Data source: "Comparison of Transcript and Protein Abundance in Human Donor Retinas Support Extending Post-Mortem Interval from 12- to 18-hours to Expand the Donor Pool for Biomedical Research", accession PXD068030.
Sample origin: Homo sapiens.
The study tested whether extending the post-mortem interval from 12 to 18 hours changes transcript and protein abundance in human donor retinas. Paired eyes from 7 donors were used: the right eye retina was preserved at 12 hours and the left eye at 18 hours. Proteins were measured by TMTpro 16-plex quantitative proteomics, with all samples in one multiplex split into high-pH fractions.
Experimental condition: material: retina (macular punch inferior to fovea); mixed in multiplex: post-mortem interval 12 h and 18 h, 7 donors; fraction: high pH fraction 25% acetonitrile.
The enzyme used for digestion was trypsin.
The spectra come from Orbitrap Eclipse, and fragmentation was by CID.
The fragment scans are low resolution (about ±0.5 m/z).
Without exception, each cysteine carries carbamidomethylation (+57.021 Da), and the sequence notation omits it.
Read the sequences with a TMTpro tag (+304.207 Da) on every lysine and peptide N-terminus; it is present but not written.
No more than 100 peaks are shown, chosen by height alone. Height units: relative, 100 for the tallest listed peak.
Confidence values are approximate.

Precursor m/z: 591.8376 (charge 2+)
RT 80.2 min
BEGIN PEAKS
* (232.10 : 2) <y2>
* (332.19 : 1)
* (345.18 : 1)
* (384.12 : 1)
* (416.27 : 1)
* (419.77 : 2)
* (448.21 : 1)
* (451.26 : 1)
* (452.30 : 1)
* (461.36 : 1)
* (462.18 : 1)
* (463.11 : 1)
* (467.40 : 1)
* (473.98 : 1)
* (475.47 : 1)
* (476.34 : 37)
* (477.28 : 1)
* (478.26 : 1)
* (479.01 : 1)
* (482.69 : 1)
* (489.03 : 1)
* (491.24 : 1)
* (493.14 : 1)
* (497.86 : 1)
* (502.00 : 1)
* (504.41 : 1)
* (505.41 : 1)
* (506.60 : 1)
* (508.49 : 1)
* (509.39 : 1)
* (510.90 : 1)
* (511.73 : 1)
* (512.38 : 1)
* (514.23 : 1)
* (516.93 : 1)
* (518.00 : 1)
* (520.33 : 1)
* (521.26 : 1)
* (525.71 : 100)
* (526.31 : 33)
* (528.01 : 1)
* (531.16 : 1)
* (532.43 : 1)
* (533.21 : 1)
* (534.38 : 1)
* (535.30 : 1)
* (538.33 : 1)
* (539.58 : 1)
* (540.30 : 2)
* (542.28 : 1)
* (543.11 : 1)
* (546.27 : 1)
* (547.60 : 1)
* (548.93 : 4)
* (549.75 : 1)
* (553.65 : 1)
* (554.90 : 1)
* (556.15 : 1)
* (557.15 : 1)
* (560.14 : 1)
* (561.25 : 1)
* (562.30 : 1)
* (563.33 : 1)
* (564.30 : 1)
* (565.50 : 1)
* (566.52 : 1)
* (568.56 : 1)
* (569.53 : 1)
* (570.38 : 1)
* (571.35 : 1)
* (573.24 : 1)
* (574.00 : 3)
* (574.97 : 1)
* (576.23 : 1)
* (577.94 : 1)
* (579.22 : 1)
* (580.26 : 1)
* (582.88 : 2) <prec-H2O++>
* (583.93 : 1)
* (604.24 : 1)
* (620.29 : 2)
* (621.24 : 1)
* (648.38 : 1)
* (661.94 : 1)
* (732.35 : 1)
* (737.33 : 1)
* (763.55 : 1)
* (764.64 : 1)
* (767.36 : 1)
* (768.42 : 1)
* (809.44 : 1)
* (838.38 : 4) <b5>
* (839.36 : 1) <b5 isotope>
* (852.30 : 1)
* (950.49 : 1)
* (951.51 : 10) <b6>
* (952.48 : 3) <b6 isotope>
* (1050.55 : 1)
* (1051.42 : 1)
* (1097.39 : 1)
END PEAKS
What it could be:
  DTVFALVN (0.90)
Calculated mass: 1181.6617 Da | Precursor error: -0.9 ppm | Share of listed intensity explained: 9% | Backbone bonds with an ion: 2 of 7 | Protein match: Alpha-1-antitrypsin (SERPINA1, P01009) | Observed mass: 1181.661 Da | Stretches of unproven order: D1-A5, V7-N8